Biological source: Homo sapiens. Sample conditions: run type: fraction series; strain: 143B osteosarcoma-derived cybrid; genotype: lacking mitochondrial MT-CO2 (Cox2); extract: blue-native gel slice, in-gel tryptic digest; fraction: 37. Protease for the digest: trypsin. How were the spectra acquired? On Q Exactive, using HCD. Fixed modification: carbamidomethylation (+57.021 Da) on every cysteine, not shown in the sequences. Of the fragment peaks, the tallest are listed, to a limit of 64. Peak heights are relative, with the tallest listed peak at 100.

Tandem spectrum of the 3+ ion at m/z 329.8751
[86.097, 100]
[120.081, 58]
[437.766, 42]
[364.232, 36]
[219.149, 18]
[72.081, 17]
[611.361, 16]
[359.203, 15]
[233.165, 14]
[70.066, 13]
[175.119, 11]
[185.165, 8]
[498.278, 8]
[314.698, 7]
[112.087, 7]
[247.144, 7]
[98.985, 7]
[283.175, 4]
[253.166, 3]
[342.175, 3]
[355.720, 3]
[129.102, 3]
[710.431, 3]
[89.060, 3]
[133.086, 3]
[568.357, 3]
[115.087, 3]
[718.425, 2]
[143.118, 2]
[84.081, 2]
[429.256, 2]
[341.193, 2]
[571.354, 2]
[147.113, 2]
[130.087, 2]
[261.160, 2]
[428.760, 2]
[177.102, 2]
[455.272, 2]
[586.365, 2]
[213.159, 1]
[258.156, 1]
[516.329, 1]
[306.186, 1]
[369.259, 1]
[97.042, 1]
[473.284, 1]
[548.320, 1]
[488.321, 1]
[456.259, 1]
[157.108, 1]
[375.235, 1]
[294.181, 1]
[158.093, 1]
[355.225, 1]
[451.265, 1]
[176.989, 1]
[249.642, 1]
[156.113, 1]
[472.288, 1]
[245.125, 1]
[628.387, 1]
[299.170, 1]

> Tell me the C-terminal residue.
Arginine, written R.

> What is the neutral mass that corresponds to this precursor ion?
986.603 Da, the result of (m/z minus 1.00728) times 3.

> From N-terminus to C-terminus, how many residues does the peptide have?
8 residues long.

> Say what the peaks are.
| m/z | ion |
|---|---|
| 70.066 | imm(P) |
| 72.081 | imm(V) |
| 86.097 | imm(L/I) |
| 112.087 | imm(R-NH3) |
| 120.081 | imm(F) |
| 157.108 | y1-H2O |
| 158.093 | y1-NH3 |
| 175.119 | y1 |
| 185.165 | int VI-CO |
| 213.159 | int VI |
| 219.149 | int FV-CO |
| 233.165 | a2 |
| 245.125 | y2-NH3 |
| 247.144 | int FV |
| 249.642 | y4-NH3^2 |
| 258.156 | y4^2 |
| 261.160 | b2 |
| 306.186 | y5-NH3^2 |
| 314.698 | y5^2 |
| 341.193 | y3-H2O |
| 342.175 | y3-NH3 |
| 355.225 | b6-NH3^2 |
| 355.720 | y6-NH3^2 |
| 359.203 | y3 |
| 364.232 | y6^2 |
| 369.259 | int VIR |
| 428.760 | y7-H2O^2 |
| 429.256 | y7-NH3^2 |
| 437.766 | y7^2 |
| 498.278 | y4-NH3 |
| 516.329 | int FVIR |
| 611.361 | y5-NH3 |
| 628.387 | y5 |
| 710.431 | y6-NH3 |

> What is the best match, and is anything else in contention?
LFVIRPSR - confident

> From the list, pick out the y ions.
y1, y3, y4, y5, y6 and y7.

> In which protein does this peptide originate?
NADH dehydrogenase [ubiquinone] 1 beta subcomplex subunit 5, mitochondrial (NDUFB5, O43674), residues 54 to 61.